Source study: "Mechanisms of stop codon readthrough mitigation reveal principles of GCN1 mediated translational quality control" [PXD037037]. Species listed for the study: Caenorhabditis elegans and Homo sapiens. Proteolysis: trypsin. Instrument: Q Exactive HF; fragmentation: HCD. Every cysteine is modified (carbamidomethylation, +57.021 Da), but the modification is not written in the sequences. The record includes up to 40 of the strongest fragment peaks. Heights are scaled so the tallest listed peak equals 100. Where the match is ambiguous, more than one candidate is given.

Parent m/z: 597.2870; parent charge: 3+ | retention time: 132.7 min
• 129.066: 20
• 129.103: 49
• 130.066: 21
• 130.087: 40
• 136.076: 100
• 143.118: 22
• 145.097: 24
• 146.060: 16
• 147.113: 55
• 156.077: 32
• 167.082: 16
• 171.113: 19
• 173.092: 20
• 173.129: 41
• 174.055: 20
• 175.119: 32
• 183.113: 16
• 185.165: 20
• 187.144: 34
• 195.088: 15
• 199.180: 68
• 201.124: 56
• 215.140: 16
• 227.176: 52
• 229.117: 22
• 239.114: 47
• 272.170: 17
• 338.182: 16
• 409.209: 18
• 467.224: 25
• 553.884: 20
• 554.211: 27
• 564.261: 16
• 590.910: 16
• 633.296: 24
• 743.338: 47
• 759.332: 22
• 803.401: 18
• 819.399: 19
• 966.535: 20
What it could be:
  HTVEEFVEGLSH[+15.9949]FDK - very low, 25%
Neutral mass: 1788.839 Da
Ion assignments:
y1-H2O: 129.103
y1-NH3: 130.087
y1: 147.113
b2: 239.114
b3: 338.182
y3: 409.209
b4: 467.224
b6: 743.338
y7: 819.399